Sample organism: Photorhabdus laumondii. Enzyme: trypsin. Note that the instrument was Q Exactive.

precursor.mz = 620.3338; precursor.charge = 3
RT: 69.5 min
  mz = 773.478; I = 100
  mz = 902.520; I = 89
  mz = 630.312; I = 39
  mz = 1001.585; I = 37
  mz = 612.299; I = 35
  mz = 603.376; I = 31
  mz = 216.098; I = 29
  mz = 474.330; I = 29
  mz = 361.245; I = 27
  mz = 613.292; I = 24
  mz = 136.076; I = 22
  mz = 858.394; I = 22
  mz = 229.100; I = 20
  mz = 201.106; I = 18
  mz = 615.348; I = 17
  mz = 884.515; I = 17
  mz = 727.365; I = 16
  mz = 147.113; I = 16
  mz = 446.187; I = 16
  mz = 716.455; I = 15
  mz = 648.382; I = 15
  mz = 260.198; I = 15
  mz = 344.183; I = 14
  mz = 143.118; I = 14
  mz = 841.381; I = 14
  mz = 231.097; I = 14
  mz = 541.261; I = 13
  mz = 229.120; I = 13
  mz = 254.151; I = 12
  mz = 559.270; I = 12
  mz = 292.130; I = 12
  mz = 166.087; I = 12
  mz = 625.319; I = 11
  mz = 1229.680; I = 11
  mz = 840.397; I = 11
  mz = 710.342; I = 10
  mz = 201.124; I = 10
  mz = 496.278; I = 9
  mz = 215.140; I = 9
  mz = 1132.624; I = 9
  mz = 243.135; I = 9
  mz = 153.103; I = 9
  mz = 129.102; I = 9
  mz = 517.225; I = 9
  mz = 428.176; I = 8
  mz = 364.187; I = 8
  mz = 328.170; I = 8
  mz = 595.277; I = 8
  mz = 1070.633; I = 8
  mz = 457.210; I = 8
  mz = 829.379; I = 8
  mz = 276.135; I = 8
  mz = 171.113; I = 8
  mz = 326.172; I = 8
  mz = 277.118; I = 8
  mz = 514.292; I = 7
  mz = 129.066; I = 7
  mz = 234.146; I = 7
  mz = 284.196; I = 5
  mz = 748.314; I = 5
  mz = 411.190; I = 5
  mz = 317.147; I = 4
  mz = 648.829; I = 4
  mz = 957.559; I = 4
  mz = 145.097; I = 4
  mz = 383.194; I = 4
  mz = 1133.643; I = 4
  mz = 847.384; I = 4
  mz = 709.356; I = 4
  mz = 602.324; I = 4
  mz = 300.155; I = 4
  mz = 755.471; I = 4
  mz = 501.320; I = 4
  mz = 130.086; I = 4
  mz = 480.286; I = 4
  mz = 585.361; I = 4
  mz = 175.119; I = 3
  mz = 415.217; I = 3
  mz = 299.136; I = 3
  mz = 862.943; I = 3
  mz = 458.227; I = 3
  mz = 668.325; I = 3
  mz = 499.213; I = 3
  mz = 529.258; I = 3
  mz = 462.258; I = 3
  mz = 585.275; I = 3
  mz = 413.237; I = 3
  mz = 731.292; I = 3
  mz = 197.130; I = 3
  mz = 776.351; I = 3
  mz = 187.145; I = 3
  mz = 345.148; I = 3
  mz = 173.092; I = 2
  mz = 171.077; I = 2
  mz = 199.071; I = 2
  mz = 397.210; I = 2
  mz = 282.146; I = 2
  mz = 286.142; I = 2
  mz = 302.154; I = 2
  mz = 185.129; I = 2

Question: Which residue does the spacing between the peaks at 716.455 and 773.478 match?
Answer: The match is glycine (G): gap 57.023, residue mass 57.021.

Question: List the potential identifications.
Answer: TNTEIAPMVEGIELTLK (near certain)

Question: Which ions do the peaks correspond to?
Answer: y1-H2O 129.102; y1-NH3 130.086; internal-GI-CO 143.118; y1 147.113; internal-GI 171.113; internal-IA 185.129; internal-LT-CO 187.145; internal-LT-H2O 197.130; b2-NH3 199.071; internal-PM-CO 201.106; internal-VE-CO 201.124; internal-LT 215.140; b2 216.098; internal-PM 229.100; internal-VE 229.120; internal-TE 231.097; internal-EI 243.135; y2 260.198; internal-EGI-H2O 282.146; internal-VEG 286.142; b3-H2O 299.136; internal-EGI 300.155; b3 317.147; internal-TEI-H2O 326.172; internal-PMV 328.170; internal-TEI 344.183; y3 361.245; internal-GIEL 413.237; internal-TEIA 415.217; b4-H2O 428.176; b4 446.187; internal-PMVE 457.210; internal-NTEI 458.227; y4 474.330; b5-H2O 541.261; b5 559.270; y5-H2O 585.361; a6 602.324; y5 603.376; b6-H2O 612.299; b6-NH3 613.292; y11 2+ 615.348; b6 630.312; b7-H2O 709.356; b7-NH3 710.342; y6 716.455; b7 727.365; y7-H2O 755.471; y7 773.478; b8-H2O 840.397; b8-NH3 841.381; b8 858.394; y8-H2O 884.515; y8 902.520; y9 1001.585; y10 1132.624; y10 13C 1133.643; y11 1229.680

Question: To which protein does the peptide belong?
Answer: Protein GrpE (grpE, Q7N1U7), residues 111 to 127.

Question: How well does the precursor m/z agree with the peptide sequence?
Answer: The computed m/z is 620.3325; the error is therefore +2.0 ppm.

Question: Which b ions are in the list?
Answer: b2, b3, b4, b5, b6, b7 and b8.